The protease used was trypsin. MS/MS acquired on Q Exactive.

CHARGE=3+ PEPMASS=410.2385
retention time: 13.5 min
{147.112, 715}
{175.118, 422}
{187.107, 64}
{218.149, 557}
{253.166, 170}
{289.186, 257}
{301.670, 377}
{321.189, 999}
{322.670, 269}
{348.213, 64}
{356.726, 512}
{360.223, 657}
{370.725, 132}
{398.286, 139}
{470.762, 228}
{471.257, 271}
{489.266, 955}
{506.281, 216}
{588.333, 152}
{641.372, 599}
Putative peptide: IRKQDVEAAAK
Estimated probability: 99%
Molecular formula: C52H93N17O17
Error: +0.1 ppm
Backbone bonds with an ion: 7 of 10
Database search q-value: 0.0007
Order not shown by the fragments: I1-K3, Q4-D5
Ions assigned:
321.189  b5(2+)
489.266  y5
147.112  y1
360.223  y4
641.372  b5
218.149  y2
471.257  y5-H2O
289.186  y3
470.762  b8(2+)
506.281  b9(2+)
253.166  b2-NH3
588.333  y6
398.286  b3
370.725  b6(2+)